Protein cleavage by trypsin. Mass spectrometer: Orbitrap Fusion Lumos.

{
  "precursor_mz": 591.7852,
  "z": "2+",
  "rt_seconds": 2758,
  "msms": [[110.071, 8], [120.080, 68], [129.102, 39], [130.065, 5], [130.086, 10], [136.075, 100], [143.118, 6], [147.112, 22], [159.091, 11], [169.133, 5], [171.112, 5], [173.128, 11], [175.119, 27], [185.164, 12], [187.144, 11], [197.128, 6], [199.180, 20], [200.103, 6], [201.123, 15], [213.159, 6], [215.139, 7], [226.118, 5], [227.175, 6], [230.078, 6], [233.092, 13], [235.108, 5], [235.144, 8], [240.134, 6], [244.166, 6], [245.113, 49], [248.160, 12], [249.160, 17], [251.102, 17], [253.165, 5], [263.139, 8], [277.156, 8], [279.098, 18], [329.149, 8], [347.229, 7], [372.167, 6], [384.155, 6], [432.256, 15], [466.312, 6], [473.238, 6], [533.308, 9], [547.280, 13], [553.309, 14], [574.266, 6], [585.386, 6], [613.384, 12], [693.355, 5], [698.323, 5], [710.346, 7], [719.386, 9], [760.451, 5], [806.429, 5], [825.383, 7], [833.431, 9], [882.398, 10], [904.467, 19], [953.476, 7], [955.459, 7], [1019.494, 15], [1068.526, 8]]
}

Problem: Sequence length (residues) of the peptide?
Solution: Residues: 9.

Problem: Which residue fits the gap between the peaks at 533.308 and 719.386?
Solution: They sit 186.078 apart, and that matches tryptophan (W) (residue mass 186.079).

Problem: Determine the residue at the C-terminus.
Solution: Lysine, K.

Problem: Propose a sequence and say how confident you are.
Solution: YDANWWVTK
Est. probability: 99%
Competing matches: none

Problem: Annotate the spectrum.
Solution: 129.10 [y1-H2O+], 130.09 [y1-NH3+], 136.08 [Imm-Y], 147.11 [y1+], 159.09 [Imm-W], 248.16 [y2+], 251.10 [a2+], 279.10 [b2+], 347.23 [y3+], 372.17 [int ANW], 533.31 [y4+], 719.39 [y5+], 833.43 [y6+], 904.47 [y7+], 1019.49 [y8+]

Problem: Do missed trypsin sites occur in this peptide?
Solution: Missed sites: 0.

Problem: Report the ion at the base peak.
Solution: You are looking at Imm-Y at m/z 136.075, which corresponds to the immonium ion of tyrosine.

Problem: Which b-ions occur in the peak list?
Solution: b2.